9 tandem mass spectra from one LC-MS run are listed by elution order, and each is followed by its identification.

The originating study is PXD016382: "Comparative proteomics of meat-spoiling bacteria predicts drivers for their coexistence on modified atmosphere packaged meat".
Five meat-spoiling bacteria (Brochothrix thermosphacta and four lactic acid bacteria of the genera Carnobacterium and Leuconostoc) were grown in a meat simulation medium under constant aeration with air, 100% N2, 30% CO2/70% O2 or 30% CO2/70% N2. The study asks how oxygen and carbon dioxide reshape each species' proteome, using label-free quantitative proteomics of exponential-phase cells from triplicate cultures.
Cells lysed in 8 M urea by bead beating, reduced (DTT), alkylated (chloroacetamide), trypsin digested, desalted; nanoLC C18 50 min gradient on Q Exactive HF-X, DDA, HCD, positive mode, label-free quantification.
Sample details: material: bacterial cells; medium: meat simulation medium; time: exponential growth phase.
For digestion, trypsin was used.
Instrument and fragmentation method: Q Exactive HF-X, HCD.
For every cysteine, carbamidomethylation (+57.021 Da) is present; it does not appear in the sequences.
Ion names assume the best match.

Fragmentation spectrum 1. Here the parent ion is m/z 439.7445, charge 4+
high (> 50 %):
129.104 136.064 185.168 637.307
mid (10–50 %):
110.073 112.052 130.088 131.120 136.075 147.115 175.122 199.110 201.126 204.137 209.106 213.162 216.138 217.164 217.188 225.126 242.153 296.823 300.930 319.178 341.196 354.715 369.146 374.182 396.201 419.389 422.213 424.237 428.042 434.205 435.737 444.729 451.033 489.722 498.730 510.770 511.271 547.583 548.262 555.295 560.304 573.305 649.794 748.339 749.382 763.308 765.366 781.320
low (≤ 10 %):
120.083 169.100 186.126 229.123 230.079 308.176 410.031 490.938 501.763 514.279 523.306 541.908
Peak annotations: 147.115 y1 +K | 204.137 y2 +G | 341.196 y3 +H | 555.295 y5 +VD | 749.382 y7 +GH | 510.770 y10++ +GTI | 560.304 y11++ +V | 514.279 y15+++ | 216.138 b2 +SK | 424.237 b4 +AH | 523.306 b5 +V | 319.178 b6++ +N | 129.104 y1-H2O | 130.088 y1-NH3 | 186.126 y2-H2O | 501.763 y10-H2O++ | 199.110 b2-NH3 | 308.176 int. AHV | 110.073 Imm-H
Interpretation: SKAHVNVGTIGHVDHGK
Match confidence: very strong
Alternatives: none
Formula: C75H122N26O23
Error: +17.8 ppm
Cleavages seen: 10 of 16
Source protein: Elongation factor Tu (tuf, A0A1D2KGU1)
Position in protein: 9-25
Neutral mass: 1754.949 Da
Stretches of unproven order: S1-K2, A3-H4, G8-I10, G11-H12, V13-D14

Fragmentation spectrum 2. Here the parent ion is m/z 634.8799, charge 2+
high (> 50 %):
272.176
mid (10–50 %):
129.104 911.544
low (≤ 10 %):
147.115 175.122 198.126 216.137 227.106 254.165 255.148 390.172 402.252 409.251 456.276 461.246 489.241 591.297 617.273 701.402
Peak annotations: 175.122 y1 +R | 402.252 y4 +GGI | 701.402 y7 +IAD | 911.544 y9 +PI | 456.276 y9++
Interpretation: AASKPIIADGGIR
Match confidence: strong
Alternatives: none
Formula: C55H97N17O17
Error: +16.1 ppm
Cleavages seen: 4 of 12
Source protein: GMP reductase (guaC, A0A1D2KGK5)
Position in protein: 199-211
Neutral mass: 1267.745 Da
Stretches of unproven order: A1-K4, P5-I6, I7-D9, G10-I12

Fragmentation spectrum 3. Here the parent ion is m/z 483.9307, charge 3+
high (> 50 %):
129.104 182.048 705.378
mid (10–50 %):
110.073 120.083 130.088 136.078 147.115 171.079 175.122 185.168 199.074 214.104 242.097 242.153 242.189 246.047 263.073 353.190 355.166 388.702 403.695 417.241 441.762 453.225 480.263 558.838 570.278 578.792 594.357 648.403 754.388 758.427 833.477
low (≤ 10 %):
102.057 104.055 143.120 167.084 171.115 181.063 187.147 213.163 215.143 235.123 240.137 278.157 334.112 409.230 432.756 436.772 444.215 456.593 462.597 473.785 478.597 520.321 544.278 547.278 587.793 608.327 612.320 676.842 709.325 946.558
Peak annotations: 175.122 y1 +R | 409.230 y3 +AY | 480.263 y4 +A | 608.327 y5 +Q | 705.378 y6 +P | 353.190 y6++ | 833.477 y7 +K | 417.241 y7++ | 946.558 y8 +L | 473.785 y8++ | 558.838 y10++ +GI | 594.357 y11++ +A | 263.073 b2 +DM(ox) | 334.112 b3 +A | 199.074 b2-CH4SO | 462.597 precursor-CH4SO+++ | 242.153 int. AGI | 104.055 Imm-M | 136.078 Imm-Y
Interpretation: DM(ox)AGILKPQAAYR
Match confidence: very strong
Alternatives: none
Formula: C63H104N18O19S
Error: +17.7 ppm
Cleavages seen: 9 of 12
Neutral mass: 1448.770 Da
Stretches of unproven order: D1-M2, G4-I5, A11-Y12

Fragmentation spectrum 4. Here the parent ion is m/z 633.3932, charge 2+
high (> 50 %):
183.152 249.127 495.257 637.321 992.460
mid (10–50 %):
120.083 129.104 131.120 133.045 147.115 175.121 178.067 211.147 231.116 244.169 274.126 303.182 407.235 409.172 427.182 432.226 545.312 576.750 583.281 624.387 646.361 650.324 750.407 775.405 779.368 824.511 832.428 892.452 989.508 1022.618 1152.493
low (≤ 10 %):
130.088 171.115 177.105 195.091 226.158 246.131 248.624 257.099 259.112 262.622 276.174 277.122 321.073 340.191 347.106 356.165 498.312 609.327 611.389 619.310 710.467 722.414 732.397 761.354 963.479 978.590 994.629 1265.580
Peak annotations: 147.115 y1 +K | 244.169 y2 +P | 498.312 b4 | 710.467 b6 +IV | 824.511 b7 +N | 1022.618 b9 +PT | 129.104 y1-H2O | 130.088 y1-NH3 | 226.158 y2-H2O | 624.387 precursor-H2O++
Interpretation: RLIDIVNPTPK
Match confidence: strong
Alternatives: none
Formula: C57H100N16O16
Error: +17.0 ppm
Cleavages seen: 5 of 10
Neutral mass: 1264.772 Da
Stretches of unproven order: R1-D4, I5-V6, P8-T9

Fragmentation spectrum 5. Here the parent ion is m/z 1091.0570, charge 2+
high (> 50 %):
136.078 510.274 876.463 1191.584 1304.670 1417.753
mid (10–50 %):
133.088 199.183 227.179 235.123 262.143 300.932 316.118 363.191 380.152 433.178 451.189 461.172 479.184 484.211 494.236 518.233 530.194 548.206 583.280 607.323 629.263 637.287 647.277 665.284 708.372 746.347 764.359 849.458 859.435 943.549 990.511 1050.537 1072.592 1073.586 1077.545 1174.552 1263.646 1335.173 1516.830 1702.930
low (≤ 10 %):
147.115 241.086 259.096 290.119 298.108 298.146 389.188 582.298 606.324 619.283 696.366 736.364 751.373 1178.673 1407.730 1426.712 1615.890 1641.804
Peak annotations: 147.115 y1 +K | 262.143 y2 +D | 363.191 y3 +T | 494.236 y4 +M | 607.323 y5 +I | 708.372 y6 +T | 876.463 y8 +PA | 1077.545 y10 +SN | 1304.670 y12 +IN | 1417.753 y13 +L | 1516.830 y14 +V | 1615.890 y15 +V | 1702.930 y16 +S | 259.096 b2 +EE | 316.118 b3 +G | 479.184 b4 +Y | 665.284 b6 +SV | 764.359 b7 +V | 1174.552 y11-NH3 | 241.086 b2-H2O | 298.108 b3-H2O | 461.172 b4-H2O | 548.206 b5-H2O | 647.277 b6-H2O | 746.347 b7-H2O | 859.435 b8-H2O | 451.189 a4 | 637.287 a6 | 736.364 a7 | 199.183 int. LI-CO | 227.179 int. LI | 136.078 Imm-Y
Interpretation: EEGYSVVLINSNPATIMTDK
Match confidence: very strong
Alternatives: none
Formula: C94H153N23O34S
Error: +14.8 ppm
Cleavages seen: 15 of 19
Neutral mass: 2180.099 Da
Stretches of unproven order: I9-N10, S11-N12, P13-A14

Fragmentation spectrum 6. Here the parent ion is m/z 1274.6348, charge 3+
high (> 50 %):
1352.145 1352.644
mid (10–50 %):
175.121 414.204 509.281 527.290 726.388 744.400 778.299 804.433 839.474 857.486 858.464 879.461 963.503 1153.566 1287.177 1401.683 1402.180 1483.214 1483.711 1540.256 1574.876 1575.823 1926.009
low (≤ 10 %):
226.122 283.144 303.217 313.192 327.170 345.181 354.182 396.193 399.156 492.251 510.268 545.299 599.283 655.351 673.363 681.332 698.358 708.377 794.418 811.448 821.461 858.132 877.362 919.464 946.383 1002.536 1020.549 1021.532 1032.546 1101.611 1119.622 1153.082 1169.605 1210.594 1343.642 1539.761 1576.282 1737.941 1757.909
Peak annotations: 175.121 y1 +R | 804.433 y7 | 919.464 y8 +D | 1032.546 y9 +L | 1169.605 y10 +H | 1757.909 y16 | 879.461 y16++ | 1926.009 y18 +PA | 963.503 y18++ | 1153.082 y21++ +YTD | 1210.594 y22++ +D | 1352.145 y25++ +PAD | 1401.683 y26++ +V | 1483.214 y27++ +Y | 1539.761 y28++ +I | 345.181 b4 | 545.299 b6 +SI | 673.363 b7 +Q | 744.400 b8 +A | 857.486 b9 +I | 1020.549 b10 +Y | 1119.622 b11 +V | 1343.642 y25-NH3++ | 226.122 b3-H2O | 327.170 b4-H2O | 414.204 b5-H2O | 527.290 b6-H2O | 655.351 b7-H2O | 726.388 b8-H2O | 839.474 b9-H2O | 1002.536 b10-H2O | 1101.611 b11-H2O | 313.192 int. IQA | 399.156 int. PADD | 1352.644 y25++ isotope | 1402.180 y26++ isotope | 1483.711 y27++ isotope | 1540.256 y28++ isotope
Interpretation: GSVTSIQAIYVPADDYTDPAPATTFAHLDATTNLER
Match confidence: strong
Alternatives: none
Formula: C168H257N43O59
Error: +10.3 ppm
Cleavages seen: 16 of 35
Source protein: ATP synthase subunit beta (atpD, A0A2X0QPK8)
Position in protein: 301-336
Neutral mass: 3820.883 Da
Stretches of unproven order: G1-T4, S5-I6, P12-D14, Y16-D18, P19-A20, P21-A26, A30-E35

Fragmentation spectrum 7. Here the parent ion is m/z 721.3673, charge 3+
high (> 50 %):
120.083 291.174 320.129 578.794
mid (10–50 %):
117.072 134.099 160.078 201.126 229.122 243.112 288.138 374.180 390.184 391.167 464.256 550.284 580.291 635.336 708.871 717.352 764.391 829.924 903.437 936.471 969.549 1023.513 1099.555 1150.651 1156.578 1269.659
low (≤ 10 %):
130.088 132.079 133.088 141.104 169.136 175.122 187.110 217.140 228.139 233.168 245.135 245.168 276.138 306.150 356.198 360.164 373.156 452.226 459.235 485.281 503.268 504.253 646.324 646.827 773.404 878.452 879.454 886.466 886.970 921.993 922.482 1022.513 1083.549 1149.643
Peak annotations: 175.122 y1 +R | 580.291 y5 | 717.352 y6 +H | 903.437 y7 +W | 1099.555 y9 +PV | 550.284 y9++ | 1156.578 y10 +G | 578.794 y10++ | 1269.659 y11 +I | 635.336 y11++ | 708.871 y12++ +F | 829.924 y14++ +NQ | 886.466 y15++ +L | 921.993 y16++ +A | 320.129 b3 +DGF | 391.167 b4 +A | 504.253 b5 +L | 764.391 y13-NH3++ | 373.156 b4-H2O | 228.139 int. LN | 243.112 int. NQ | 276.138 int. QF | 356.198 int. LNQ | 390.184 int. NQF | 503.268 int. LNQF | 120.083 Imm-F | 886.970 y15++ isotope
Interpretation: DGFALNQFIGPVWHGAYNR
Match confidence: very strong
Alternatives: none
Formula: C101H140N28O26
Error: +14.2 ppm
Cleavages seen: 11 of 18
Neutral mass: 2161.080 Da
Stretches of unproven order: D1-F3, N6-Q7, P11-V12, G15-N18
Further peaks fit a co-eluting peptide: DIMFGPMNFGVSK/2 at m/z 721.86, with 229.122 b2 | 360.164 b3 | 879.454 y8 | 936.471 y9 | 1083.549 y10

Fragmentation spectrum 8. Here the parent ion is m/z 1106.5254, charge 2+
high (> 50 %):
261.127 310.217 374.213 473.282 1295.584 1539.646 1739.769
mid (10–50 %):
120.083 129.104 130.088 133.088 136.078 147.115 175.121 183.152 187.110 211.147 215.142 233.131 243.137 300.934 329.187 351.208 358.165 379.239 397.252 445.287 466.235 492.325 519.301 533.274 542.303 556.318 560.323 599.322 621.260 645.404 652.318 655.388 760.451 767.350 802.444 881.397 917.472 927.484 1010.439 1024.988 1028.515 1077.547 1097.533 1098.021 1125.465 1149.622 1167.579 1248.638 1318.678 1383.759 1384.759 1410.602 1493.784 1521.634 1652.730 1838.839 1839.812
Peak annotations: 147.115 y1 +K | 351.208 y3 +GF | 466.235 y4 +D | 652.318 y5 +W | 767.350 y6 +D | 881.397 y7 +N | 1010.439 y8 +E | 1125.465 y9 +D | 1295.584 y11 +GL | 1410.602 y12 +D | 1539.646 y13 +E | 1652.730 y14 +I | 1739.769 y15 +S | 1838.839 y16 +V | 1024.988 y18++ +PI | 261.127 b2 +YP | 374.213 b3 +I | 473.282 b4 +V | 802.444 b7 +SIE | 917.472 b8 +D | 129.104 y1-H2O | 130.088 y1-NH3 | 1521.634 y13-H2O | 542.303 b5-H2O | 655.388 b6-H2O | 233.131 a2 | 445.287 a4 | 183.152 int. PI-CO | 187.110 int. VS | 211.147 int. PI | 215.142 int. IE-CO | 243.137 int. IE | 310.217 int. PIV | 358.165 int. IED | 397.252 int. PIVS | 120.083 Imm-F | 136.078 Imm-Y
Interpretation: YPIVSIEDGLDENDWDGFK
Match confidence: very strong
Alternatives: none
Formula: C100H142N22O35
Error: +16.0 ppm
Cleavages seen: 16 of 18
Source protein: Enolase (eno, A0A1D2K5L8)
Position in protein: 282-300
Neutral mass: 2211.036 Da
Stretches of unproven order: G9-L10, G17-F18

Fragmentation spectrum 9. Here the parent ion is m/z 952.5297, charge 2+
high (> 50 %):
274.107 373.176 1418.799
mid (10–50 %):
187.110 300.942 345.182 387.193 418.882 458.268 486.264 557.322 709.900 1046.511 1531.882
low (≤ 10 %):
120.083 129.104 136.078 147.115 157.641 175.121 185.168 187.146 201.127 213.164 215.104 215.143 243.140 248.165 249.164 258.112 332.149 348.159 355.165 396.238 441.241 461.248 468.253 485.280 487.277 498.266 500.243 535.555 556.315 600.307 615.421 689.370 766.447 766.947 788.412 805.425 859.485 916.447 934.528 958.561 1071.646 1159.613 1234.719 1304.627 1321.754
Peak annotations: 147.115 y1 +K | 615.421 y5 | 859.485 y7 +ED | 958.561 y8 +V | 1071.646 y9 +L | 1234.719 y10 +Y | 1321.754 y11 +S | 1418.799 y12 +P | 709.900 y12++ | 1531.882 y13 +L | 766.447 y13++ | 274.107 b3 +SAD | 373.176 b4 +V | 486.264 b5 +L | 129.104 y1-H2O | 355.165 b4-H2O | 468.253 b5-H2O | 345.182 a4 | 458.268 a5 | 185.168 int. VL-CO | 187.110 int. DV-CO | 213.164 int. VL | 215.104 int. DV | 215.143 int. LE-CO | 243.140 int. LE | 348.159 int. PSY | 461.248 int. LPSY | 136.078 Imm-Y | 766.947 y13++ isotope
Interpretation: SADVLPSYLVEDLEIIK
Match confidence: strong
Alternatives: none
Formula: C87H142N18O29
Error: +13.6 ppm
Cleavages seen: 10 of 16
Neutral mass: 1903.045 Da
Stretches of unproven order: S1-D3, E11-D12, L13-I16